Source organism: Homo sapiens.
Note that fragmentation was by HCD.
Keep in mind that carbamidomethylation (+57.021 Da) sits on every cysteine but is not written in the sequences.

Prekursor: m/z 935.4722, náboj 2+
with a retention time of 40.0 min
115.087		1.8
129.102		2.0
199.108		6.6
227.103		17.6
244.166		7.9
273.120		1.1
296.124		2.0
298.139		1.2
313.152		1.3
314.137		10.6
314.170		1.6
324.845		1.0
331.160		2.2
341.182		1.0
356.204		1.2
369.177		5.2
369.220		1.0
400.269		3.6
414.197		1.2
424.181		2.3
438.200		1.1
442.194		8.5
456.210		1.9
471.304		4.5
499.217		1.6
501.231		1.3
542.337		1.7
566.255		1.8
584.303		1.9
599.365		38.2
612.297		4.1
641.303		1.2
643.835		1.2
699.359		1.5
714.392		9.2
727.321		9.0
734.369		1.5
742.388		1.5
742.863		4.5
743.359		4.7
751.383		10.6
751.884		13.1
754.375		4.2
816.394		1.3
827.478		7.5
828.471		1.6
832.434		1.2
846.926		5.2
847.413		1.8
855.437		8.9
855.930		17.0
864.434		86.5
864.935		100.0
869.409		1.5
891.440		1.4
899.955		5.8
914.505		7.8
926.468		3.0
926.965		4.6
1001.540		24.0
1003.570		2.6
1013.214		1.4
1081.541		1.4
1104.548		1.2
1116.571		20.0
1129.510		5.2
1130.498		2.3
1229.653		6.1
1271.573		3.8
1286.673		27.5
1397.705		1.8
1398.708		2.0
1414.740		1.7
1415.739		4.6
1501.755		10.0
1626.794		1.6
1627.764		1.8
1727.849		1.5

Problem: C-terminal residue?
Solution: Lysine (K)

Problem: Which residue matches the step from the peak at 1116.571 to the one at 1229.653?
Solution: The residue mass of leucine or isoleucine (L/I) is 113.084, which matches the gap of 113.082.

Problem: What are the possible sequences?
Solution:
  AAPESQGLDSSLDGAARPK (high, 99%)

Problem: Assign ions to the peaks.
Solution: y17 2+ isotope at 864.935 | y17 2+ at 864.434 | y6 at 599.365 | y13 at 1286.673 | y10 at 1001.540 | y11 at 1116.571 | internal PE at 227.103 | y17-NH3 2+ at 855.930 | y15 2+ isotope at 751.884 | y15 2+ at 751.383 | internal PES at 314.137 | y15 at 1501.755 | y7 at 714.392 | y17-H2O 2+ at 855.437 | internal PESQ at 442.194 | y2 at 244.166 | y9 at 914.505 | y8 at 827.478 | internal PE-CO at 199.108 | y12 at 1229.653 | y18 2+ at 899.955 | b4 at 369.177 | y15-NH3 2+ isotope at 743.359 | p-NH3 2+ at 926.965 | y15-NH3 2+ at 742.863 | y4 at 471.304 | b8 at 754.375 | internal PESQGL at 612.297 | b13 at 1271.573 | y3 at 400.269 | p-H2O 2+ at 926.468 | internal PES-H2O at 296.124 | y14-NH3 isotope at 1398.708 | y1-H2O at 129.102 | b5 at 456.210 | y14-NH3 at 1397.705 | b6-H2O at 566.255 | a2 at 115.087 | y14 at 1414.740 | y5 at 542.337 | internal PESQG at 499.217 | b17 at 1626.794 | y15-H2O 2+ at 742.388 | b9 at 869.409 | y14-NH3 2+ at 699.359 | y17 at 1727.849 | y18-NH3 2+ at 891.440 | internal APE at 298.139 | internal GAAR at 356.204 | y13 2+ at 643.835 | internal QGLD at 414.197 | b5-H2O at 438.200 | internal SQG at 273.120 | a4 at 341.182

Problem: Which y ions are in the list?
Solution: y2, y3, y4, y5, y6, y7, y8, y9, y10, y11, y12, y13, y14, y15, y17 and y18.

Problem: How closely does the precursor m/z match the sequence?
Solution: The m/z should be 935.4687 in theory, so the error is +3.8 ppm.

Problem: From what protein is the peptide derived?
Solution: Transcription factor Sp6 (SP6, Q3SY56), residues 195 to 213.

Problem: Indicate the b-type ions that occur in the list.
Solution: b4, b5, b8, b9, b13 and b17.